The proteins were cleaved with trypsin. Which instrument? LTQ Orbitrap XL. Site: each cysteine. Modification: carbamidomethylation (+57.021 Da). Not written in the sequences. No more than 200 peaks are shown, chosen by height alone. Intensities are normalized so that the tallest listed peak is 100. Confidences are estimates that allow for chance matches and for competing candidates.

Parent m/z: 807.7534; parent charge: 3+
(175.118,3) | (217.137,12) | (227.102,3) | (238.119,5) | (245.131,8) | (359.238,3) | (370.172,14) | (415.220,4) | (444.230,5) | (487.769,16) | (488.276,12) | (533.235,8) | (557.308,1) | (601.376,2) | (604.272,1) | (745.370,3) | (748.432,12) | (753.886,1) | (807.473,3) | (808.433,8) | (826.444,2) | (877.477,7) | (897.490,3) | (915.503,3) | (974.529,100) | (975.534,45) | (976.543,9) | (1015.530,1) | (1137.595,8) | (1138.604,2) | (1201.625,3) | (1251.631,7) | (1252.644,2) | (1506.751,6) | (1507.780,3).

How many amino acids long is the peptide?
Length: 22 residues.

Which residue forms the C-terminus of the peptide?
Residue: arginine (R).

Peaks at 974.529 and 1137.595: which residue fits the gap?
The separation is 163.066, consistent with tyrosine (Y) at residue mass 163.063.

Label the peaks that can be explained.
175.118,y1 +R
359.238,y3 +AL
601.376,y5 +LE
748.432,y6 +F
877.477,y7 +E
974.529,y8 +P
487.769,y8++
1137.595,y9 +Y
1251.631,y10 +N
1506.751,y13 +PSA
753.886,y13++
245.131,b2 +MI
444.230,b4 +AQ
557.308,b5 +L
915.503,b9
745.370,y13-NH3++
826.444,b8-H2O
897.490,b9-H2O
217.137,a2
227.102,internal-PE
370.172,internal-PSAN
533.235,internal-PSANY
975.534,y8 isotope
976.543,y8 2nd isotope
1138.604,y9 isotope
1252.644,y10 isotope

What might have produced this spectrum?
MIAQLSTVAPSANYPEFLEALR
Probability: 99%

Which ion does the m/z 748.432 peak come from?
Ion: y6. m/z: 748.432. Corresponds to the last 6 residues (FLEALR), charge 1+.

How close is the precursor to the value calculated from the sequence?
Expected m/z 807.7543; deviation -1.1 ppm.

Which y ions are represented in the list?
y1, y3, y5, y6, y7, y8, y9, y10 and y13.